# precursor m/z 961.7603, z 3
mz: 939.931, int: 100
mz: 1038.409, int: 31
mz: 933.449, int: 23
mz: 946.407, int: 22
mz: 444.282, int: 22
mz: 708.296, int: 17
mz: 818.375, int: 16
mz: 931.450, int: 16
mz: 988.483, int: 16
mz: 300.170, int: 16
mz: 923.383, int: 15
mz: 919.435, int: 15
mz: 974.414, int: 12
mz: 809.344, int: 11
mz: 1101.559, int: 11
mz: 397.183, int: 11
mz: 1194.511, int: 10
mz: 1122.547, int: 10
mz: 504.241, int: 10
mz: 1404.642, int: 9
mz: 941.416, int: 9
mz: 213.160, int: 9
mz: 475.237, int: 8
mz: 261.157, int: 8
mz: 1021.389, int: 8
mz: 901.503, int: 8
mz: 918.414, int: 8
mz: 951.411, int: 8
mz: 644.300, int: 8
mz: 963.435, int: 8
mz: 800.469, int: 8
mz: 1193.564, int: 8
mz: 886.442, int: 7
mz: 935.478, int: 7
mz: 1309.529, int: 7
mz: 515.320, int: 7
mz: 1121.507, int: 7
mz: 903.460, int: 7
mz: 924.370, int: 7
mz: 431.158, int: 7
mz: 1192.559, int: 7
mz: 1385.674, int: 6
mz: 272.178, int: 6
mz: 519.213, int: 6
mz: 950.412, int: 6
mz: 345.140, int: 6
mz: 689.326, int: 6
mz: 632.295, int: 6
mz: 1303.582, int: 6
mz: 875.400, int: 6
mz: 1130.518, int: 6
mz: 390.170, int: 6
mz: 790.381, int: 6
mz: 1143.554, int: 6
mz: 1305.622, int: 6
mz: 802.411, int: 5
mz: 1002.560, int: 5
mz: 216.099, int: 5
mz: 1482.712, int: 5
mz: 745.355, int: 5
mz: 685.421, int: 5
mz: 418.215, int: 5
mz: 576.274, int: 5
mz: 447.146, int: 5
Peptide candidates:
#1 IWLEM[Oxidation]EIGITGGEEDGVDNTGM[Oxidation]DQNK	99%
Mods: oxidation on M5 and oxidation on M22 | Mass error: +0.2 ppm | Protein: fructose-bisphosphate aldolase (Esi_0138_0072, D7FJY2) | Species: Ectocarpus siliculosus | Residues whose order the peaks leave open: I1-W2, L3-M5, T10-E14, G16-V17, G21-M22, D23-Q24, N25-K26
Annotation:
y9: 1038.409
y6: 708.296
b6: 818.375
b7: 931.450
b8: 988.483
b2: 300.170
y8: 923.383
y9-CH4SO: 974.414
y7: 809.344
b9: 1101.559
y11: 1194.511
y4: 504.241
y2: 261.157
y9-NH3: 1021.389
y6-CH4SO: 644.300
y12: 1309.529
a7: 903.460
a2: 272.178
internal LEM[Oxidation]E: 519.213
internal TGGE: 345.140
b5: 689.326
internal LEM[Oxidation]: 390.170
a6: 790.381
internal TGG: 216.099

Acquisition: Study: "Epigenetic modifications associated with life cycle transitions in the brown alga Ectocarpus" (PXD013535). Origin (species): Ectocarpus siliculosus. Conditions of this sample: strain: Ec32; material: histones from isolated nuclei; extract: acid-extracted histones, SDS-PAGE gel band, protease digest. Protein digestion was performed with trypsin. Acquisition details: instrument Q Exactive HF-X, fragmentation HCD.